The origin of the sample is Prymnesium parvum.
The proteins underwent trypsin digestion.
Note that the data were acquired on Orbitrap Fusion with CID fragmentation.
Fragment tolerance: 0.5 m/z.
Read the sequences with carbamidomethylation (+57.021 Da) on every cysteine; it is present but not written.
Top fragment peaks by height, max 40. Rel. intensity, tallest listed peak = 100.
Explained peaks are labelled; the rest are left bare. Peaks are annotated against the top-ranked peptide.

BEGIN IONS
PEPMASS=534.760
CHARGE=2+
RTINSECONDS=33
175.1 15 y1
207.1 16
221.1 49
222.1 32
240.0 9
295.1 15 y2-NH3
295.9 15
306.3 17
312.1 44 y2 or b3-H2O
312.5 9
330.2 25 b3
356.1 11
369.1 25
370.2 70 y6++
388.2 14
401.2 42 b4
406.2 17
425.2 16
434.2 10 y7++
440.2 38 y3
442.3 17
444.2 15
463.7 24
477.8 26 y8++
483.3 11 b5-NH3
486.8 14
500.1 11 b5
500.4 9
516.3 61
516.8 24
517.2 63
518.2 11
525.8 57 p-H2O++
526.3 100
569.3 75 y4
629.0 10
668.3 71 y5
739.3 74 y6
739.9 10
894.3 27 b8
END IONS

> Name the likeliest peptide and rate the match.
NSQAVEQHR - 99%

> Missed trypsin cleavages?
Missed sites: 0.

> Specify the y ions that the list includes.
y1, y3, y4, y5, y6, y7 and y8.

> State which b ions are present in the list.
b3, b4, b5 and b8.

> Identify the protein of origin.
Uncharacterized protein (AB1Y20_017598, A0AB34JKP4), residues 191 to 199.